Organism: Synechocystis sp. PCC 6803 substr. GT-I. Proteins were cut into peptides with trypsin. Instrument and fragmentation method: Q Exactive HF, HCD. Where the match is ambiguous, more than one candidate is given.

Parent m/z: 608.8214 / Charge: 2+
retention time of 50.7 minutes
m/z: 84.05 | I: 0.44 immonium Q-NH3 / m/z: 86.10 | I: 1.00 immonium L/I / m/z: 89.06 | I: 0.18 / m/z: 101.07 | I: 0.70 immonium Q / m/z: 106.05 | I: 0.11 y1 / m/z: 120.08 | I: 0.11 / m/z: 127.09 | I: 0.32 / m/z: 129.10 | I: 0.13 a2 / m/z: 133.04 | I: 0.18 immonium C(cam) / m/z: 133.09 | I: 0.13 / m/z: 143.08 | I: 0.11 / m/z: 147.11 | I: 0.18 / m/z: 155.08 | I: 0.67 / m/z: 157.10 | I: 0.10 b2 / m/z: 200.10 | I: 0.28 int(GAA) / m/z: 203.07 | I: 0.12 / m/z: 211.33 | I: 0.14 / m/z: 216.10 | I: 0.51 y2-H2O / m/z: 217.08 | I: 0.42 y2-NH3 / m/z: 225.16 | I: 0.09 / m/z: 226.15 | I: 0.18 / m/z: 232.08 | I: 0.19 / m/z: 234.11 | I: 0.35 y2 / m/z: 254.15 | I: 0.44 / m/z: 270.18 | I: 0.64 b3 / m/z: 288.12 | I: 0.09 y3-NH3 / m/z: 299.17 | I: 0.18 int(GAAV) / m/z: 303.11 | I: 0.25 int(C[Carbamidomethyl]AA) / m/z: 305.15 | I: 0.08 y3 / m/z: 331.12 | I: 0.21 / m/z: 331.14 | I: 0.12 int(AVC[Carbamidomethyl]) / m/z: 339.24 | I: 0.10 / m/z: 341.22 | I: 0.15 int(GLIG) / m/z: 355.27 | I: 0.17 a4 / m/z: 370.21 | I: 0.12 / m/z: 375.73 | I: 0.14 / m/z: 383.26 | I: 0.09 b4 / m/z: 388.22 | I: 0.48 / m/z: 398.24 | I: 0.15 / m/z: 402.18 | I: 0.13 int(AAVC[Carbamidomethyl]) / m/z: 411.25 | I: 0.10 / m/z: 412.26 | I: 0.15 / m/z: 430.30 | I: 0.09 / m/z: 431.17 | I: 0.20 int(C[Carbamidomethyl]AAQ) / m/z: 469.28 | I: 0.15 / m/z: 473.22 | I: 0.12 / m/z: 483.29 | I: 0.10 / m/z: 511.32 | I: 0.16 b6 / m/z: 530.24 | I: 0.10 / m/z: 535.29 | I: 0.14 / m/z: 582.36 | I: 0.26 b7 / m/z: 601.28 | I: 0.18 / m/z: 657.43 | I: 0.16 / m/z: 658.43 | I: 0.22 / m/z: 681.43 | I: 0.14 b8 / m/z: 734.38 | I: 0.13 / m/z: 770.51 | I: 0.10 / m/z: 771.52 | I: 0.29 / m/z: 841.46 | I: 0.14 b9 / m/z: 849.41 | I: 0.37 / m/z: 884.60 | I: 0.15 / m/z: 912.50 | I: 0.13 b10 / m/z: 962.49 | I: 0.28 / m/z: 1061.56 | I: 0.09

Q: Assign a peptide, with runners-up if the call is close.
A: VGLIGAAVC[Carbamidomethyl]AAQS (99%)
Probable co-eluting peptide: SDQLLVQGLLK/2 at m/z 607.36, with y1 147.11, b2 203.07, b3 331.12, y4 430.30, y6 657.43, y7 770.51